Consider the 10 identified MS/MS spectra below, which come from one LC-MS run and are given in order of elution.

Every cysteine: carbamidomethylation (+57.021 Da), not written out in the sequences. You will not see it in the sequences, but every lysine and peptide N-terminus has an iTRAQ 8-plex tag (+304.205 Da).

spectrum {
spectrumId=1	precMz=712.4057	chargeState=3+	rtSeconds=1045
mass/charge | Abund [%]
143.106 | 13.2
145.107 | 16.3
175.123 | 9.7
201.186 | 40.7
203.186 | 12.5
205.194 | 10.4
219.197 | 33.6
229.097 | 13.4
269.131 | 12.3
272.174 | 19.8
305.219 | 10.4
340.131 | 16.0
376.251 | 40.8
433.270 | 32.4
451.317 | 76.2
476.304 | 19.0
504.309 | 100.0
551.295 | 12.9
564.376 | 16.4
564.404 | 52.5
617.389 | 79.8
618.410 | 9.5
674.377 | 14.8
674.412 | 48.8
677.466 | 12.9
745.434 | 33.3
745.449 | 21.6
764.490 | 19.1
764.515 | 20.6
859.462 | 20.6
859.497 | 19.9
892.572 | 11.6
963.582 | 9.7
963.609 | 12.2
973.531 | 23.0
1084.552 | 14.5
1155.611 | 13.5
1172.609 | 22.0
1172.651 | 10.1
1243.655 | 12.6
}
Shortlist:
1. AGAIGANNQAAQSILK - 0.99
Calculated monoisotopic mass: 2134.2320 Da | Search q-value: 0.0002
Fragment assignments:
504.309 → b3
617.389 → b4
451.317 → y1
564.404 → y2
674.412 → b5
376.251 → b1
433.270 → b2
973.531 → b8
745.449 → b6
764.515 → y4
859.497 → b7
476.304 → a3
1084.552 → b9-NH3
1155.611 → b10-NH3
1243.655 → b11
963.609 → y6
892.572 → y5
1172.651 → b10

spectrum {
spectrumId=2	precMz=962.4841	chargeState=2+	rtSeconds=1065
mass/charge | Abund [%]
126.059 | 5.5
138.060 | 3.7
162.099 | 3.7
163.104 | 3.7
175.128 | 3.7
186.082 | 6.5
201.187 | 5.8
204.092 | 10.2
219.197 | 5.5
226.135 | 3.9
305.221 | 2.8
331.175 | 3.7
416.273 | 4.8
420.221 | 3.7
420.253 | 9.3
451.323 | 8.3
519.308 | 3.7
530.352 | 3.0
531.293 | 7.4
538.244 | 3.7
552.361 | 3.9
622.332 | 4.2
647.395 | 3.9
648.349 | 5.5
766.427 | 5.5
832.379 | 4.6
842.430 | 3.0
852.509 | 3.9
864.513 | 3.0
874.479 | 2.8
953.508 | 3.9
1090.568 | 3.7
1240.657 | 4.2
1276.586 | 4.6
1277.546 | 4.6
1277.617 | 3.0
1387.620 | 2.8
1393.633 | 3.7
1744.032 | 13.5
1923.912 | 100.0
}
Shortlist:
1. DVEGASTQWDDIQR - 0.90
Calculated monoisotopic mass: 1922.9277 Da | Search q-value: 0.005
Fragment assignments:
531.293 → y4
648.349 → b3
832.379 → y6
1276.586 → y11
1393.633 → b10
519.308 → b2
1387.620 → y12-H2O

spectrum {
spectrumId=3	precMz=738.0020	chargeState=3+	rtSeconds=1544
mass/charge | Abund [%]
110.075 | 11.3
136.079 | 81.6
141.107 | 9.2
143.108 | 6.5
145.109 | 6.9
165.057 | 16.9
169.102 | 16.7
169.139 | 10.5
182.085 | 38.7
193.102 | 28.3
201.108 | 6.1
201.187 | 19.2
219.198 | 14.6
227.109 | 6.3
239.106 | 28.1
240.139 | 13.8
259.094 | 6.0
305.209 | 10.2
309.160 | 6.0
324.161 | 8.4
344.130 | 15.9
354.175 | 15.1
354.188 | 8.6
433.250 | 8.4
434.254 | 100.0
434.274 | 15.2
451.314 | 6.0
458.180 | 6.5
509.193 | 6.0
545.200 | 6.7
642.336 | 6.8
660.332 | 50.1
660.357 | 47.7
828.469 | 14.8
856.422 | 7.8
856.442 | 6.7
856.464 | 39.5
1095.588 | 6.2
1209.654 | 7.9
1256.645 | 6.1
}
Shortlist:
1. EPEPVPAANPMDNSGYGY - 0.90
Calculated monoisotopic mass: 2211.0097 Da | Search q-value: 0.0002
Fragment assignments:
434.254 → b1
660.357 → b3
856.464 → b5
239.106 → y2
344.130 → int PMD
1209.654 → b9
642.336 → b3-H2O
545.200 → int PMDNS
1095.588 → b8

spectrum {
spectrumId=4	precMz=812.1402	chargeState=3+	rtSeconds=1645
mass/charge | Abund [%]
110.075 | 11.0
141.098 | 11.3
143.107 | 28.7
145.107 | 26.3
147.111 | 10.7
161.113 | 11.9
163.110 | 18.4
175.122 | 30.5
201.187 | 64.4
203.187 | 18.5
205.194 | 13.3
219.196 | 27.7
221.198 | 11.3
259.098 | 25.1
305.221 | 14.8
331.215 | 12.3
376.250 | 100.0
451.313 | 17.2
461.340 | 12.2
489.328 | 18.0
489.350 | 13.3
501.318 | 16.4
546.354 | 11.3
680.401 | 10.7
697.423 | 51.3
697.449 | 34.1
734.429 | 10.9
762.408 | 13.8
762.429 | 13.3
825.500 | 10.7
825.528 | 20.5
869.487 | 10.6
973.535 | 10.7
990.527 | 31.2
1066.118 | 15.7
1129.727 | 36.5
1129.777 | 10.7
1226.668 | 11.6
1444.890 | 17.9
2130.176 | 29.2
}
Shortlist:
1. AIGSELDLSDKPVGLGVR - 0.99
Calculated monoisotopic mass: 2433.4052 Da | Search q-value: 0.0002
Fragment assignments:
376.250 → b1
697.423 → y7
1129.727 → y8
990.527 → b7
175.122 → y1
489.328 → b2
1444.890 → y11
501.318 → y5
762.429 → b5
331.215 → y3
461.340 → a2
546.354 → b3
734.429 → a5
680.401 → y7-NH3
973.535 → y16(2+)
869.487 → b11(2+)

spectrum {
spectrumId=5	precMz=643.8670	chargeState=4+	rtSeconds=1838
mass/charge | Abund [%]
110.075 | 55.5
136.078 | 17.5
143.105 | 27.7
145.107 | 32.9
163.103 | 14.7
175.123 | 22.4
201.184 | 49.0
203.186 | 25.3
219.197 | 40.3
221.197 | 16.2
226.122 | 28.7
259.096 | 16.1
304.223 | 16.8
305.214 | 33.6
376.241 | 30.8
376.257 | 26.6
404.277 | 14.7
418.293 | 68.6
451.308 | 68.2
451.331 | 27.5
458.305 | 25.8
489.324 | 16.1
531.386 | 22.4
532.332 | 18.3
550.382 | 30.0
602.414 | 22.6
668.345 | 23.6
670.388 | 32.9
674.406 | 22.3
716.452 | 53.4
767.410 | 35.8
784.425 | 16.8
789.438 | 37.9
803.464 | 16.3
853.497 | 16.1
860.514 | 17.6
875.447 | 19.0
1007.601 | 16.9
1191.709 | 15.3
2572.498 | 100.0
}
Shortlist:
1. LLANHPQFGVALLTADRK - 0.90
Calculated monoisotopic mass: 2571.5110 Da | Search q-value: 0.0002
Fragment assignments:
2572.498 → prec
418.293 → b1
451.308 → y1
716.452 → b4
602.414 → b3
531.386 → b2
674.406 → y10(2+)
860.514 → y13(2+)
1007.601 → y6
803.464 → y12-NH3(2+)
853.497 → b5
1191.709 → y8

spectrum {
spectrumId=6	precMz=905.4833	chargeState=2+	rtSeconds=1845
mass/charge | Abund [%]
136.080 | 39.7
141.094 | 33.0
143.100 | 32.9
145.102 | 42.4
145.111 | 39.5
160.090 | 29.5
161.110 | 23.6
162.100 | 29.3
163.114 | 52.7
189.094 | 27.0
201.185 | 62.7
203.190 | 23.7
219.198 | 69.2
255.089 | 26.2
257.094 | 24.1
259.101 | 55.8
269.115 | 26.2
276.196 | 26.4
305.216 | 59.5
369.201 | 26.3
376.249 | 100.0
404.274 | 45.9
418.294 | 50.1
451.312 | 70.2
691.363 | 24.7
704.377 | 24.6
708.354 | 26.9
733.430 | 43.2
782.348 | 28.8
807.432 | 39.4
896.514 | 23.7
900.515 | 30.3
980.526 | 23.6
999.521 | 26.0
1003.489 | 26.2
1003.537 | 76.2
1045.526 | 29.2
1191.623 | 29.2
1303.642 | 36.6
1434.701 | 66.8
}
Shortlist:
1. AMGGSVPFEEALAAR - 0.90
Calculated monoisotopic mass: 1808.9398 Da | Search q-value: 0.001
Fragment assignments:
376.249 → b1
1003.537 → y9
1434.701 → y14
807.432 → b6
1303.642 → y13
708.354 → b5

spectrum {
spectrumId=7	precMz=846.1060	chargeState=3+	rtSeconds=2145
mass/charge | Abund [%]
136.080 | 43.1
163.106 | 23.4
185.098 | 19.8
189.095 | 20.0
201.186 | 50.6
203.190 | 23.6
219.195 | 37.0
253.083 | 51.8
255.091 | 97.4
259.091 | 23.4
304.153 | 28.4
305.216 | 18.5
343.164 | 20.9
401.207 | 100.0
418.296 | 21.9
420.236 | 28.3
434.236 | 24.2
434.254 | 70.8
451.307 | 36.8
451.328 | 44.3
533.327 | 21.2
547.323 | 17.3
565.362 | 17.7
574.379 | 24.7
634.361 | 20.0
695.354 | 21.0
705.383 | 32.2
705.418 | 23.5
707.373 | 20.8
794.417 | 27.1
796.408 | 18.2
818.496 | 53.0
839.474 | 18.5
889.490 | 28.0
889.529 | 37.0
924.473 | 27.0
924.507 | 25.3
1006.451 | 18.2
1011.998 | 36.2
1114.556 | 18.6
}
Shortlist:
1. EVIYDYGPVPNRWEIPPST - 0.90
Calculated monoisotopic mass: 2535.2952 Da | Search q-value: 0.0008
Fragment assignments:
401.207 → y4
434.254 → b1
304.153 → y3
924.507 → b5
533.327 → b2
305.216 → cleaved tag

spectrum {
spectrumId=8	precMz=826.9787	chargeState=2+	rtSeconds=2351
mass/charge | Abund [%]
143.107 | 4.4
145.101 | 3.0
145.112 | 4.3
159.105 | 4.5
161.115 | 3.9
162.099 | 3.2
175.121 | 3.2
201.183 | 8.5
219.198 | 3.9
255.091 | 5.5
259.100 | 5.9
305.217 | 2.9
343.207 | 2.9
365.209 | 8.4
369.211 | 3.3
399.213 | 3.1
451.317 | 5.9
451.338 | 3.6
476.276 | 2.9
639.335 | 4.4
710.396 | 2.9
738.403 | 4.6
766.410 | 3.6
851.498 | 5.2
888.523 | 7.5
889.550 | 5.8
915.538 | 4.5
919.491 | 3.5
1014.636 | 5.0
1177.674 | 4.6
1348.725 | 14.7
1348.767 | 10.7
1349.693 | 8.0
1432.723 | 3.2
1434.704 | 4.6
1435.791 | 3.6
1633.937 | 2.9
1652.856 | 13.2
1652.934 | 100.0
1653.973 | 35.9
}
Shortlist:
1. GNYVISLSQLVR - 0.90
Calculated monoisotopic mass: 1651.9564 Da | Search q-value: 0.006
Fragment assignments:
851.498 → b5
1014.636 → y9
738.403 → b4
1177.674 → y10
639.335 → b3
175.121 → y1
476.276 → b2

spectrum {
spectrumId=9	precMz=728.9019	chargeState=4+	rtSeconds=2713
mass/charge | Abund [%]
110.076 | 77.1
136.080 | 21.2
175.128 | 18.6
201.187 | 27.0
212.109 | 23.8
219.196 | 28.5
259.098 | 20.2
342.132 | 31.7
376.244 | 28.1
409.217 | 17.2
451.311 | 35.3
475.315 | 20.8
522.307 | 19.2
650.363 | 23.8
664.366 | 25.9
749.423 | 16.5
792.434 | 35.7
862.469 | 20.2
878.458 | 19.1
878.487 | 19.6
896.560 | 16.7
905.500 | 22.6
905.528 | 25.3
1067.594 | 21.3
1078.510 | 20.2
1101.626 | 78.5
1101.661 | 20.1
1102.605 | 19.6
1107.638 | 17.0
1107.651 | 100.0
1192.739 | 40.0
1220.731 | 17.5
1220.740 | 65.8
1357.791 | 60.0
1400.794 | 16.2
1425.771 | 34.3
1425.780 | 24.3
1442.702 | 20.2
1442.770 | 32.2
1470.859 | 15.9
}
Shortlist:
1. RPPQIPNLHIPEDPVLQFASALR - 0.90
Calculated monoisotopic mass: 2911.6339 Da | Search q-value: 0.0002
Fragment assignments:
1107.651 → b7
1101.626 → y10
1220.740 → b8
1357.791 → b9
1192.739 → a8
792.434 → y7
1442.770 → y13
664.366 → y6
905.528 → y8
896.560 → b5
1470.859 → b10

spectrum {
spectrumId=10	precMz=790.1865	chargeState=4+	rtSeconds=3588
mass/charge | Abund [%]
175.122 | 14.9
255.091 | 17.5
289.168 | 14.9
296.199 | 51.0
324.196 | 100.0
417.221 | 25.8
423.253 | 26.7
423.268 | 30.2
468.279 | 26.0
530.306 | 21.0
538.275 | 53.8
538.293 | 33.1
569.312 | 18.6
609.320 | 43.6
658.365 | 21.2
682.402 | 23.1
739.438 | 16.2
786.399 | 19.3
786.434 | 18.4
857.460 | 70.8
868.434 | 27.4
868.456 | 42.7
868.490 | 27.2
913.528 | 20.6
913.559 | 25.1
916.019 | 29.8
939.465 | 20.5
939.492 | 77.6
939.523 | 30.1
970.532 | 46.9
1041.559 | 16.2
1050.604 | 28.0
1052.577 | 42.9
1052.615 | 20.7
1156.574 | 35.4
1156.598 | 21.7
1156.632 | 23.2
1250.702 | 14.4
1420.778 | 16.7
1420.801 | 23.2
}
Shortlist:
1. YTIGEALFQPSLLGLEAHGIVEQLVR - 0.90
Calculated monoisotopic mass: 3156.7490 Da | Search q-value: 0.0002
Fragment assignments:
1052.577 → b7
868.456 → b5
939.523 → b6
916.019 → y17(2+)
1050.604 → y9
468.279 → b1
913.559 → y8
1420.801 → y13
682.402 → b3
739.438 → b4
175.122 → y1
1250.702 → y11

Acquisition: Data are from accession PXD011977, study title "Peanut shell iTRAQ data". The sample was sourced from Arachis hypogaea. Protein digestion was performed with trypsin. Spectra were acquired on TripleTOF 5600.